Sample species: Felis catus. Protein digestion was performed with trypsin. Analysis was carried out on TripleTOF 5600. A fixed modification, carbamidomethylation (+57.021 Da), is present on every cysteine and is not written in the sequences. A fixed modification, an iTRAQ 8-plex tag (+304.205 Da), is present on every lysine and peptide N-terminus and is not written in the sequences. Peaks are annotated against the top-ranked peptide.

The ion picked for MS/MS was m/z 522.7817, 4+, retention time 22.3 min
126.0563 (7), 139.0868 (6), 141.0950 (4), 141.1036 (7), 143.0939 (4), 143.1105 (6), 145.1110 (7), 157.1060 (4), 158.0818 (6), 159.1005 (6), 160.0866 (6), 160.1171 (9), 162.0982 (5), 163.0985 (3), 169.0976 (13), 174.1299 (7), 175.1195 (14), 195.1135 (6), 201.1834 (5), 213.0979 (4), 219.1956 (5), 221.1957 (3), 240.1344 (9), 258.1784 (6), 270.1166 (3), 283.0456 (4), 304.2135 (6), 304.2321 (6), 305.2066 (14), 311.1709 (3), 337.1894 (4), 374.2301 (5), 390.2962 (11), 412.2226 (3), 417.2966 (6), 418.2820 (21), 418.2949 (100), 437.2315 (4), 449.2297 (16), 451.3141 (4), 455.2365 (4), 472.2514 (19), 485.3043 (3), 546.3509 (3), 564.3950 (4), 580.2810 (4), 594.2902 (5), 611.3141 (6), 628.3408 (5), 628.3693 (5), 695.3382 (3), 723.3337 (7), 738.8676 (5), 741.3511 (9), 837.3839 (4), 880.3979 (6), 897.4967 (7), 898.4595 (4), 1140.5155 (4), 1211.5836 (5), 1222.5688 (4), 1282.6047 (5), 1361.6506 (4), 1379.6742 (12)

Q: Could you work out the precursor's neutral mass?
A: Result 2087.098 Da; calc: (m/z − 1.00728) × 4.

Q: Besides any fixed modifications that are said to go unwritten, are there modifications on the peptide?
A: No modifications to list.

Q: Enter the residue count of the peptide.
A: 18 residues long.

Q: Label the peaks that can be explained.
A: 175.1195 (y1 +R), 472.2514 (y4 +PAE), 628.3408 (y5 +R), 449.2297 (y8^2 +GPD), 1211.5836 (y12), 1282.6047 (y13 +A), 1379.6742 (y14 +P), 738.8676 (y15^2 +P), 418.2949 (b1 +L), 611.3141 (y5-NH3), 1361.6506 (y14-H2O), 390.2962 (a1), 141.1036 (int(PA-CO)), 169.0976 (int(PA)), 195.1135 (int(PP)), 240.1344 (int(PAA)), 311.1709 (int(PAAA)), 337.1894 (int(PPAA))

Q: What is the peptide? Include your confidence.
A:
* LPPPPAAAGDGPDRPAER (confidence 99%)

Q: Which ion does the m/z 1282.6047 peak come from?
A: The m/z 1282.6047 peak is y13, meaning the last 13 residues (AAAGDGPDRPAER), charge 1+.

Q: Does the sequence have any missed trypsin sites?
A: Count: 0.

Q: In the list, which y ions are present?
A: y1, y4, y5, y8, y12, y13, y14 and y15.